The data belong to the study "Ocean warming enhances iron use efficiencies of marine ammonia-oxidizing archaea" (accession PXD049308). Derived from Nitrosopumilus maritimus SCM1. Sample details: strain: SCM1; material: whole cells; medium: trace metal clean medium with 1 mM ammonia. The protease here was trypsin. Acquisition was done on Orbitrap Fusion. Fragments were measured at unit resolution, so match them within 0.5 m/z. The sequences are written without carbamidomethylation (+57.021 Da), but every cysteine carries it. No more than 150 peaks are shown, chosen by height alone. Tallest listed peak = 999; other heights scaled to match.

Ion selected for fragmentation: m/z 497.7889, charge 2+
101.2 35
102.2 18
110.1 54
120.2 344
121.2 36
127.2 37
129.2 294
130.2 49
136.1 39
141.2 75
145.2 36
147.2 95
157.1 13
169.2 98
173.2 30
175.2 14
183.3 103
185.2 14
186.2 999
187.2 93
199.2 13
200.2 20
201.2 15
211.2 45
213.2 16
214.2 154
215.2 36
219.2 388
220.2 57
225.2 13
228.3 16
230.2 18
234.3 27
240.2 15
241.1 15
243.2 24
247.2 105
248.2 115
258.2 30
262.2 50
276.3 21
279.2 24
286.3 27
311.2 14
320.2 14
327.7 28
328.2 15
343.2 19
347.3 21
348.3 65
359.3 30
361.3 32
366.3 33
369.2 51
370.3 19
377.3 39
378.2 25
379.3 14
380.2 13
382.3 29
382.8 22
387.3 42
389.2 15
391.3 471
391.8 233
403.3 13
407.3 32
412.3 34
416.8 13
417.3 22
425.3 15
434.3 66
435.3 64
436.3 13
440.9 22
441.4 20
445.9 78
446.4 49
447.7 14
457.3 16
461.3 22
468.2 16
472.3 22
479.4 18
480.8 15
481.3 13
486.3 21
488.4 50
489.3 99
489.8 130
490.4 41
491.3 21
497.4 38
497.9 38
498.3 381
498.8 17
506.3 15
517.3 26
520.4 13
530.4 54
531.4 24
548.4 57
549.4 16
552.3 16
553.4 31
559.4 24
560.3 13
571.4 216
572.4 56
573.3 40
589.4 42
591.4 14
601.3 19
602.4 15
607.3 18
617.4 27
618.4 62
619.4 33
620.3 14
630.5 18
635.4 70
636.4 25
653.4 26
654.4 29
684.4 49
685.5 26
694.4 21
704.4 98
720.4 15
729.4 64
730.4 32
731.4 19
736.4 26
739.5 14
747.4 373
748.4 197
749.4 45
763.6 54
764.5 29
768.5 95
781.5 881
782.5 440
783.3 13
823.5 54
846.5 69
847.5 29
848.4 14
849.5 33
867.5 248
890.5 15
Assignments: 186.2 a2 | 781.5 y7 | 391.3 y7++ | 782.5 y7 M+1 | 129.2 y1-H2O | 571.4 y5 | 214.2 b2 | 147.2 y1 | 434.3 y4 | 572.4 y5 M+1 | 110.1 imm(H) | 684.4 y6 | 407.3 b4-NH3 | 553.4 y5-H2O | 234.3 y2 | 685.5 y6 M+1 | 347.3 y3
Rank 1: NVPIHSLSK
ID confidence: 0.99
Also possible: -
Mods: none
Precursor mass error: +2.5 ppm
Matched intensity: 38%
Bond coverage: 7 of 8
Protein match: Glutamyl-tRNA reductase (hemA, A9A333)
Location: 17-25
Organism: Nitrosopumilus maritimus
Observed mass: 993.563 Da
Stretches of unproven order: N1-V2